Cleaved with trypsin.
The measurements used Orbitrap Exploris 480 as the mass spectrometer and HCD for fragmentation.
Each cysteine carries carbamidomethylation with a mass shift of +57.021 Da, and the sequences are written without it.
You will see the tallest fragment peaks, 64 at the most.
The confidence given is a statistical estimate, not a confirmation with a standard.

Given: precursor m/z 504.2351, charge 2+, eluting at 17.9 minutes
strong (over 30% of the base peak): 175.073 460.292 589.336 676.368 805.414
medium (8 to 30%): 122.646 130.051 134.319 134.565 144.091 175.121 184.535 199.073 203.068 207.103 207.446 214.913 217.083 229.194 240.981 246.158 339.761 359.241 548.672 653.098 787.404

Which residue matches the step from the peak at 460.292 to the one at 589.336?
The residue matching the gap of 129.044 is glutamate (E), residue mass 129.043.

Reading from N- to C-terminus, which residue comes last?
The residue is arginine (R).

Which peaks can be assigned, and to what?
676.368 y6
175.073 a2
460.292 y4
805.414 y7
589.336 y5
246.158 y2
203.068 b2
787.404 y7-18
359.241 y3
199.073 internal-SE-18
175.121 y1
217.083 internal-SE

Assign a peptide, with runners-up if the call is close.
DSESETIAR (99%)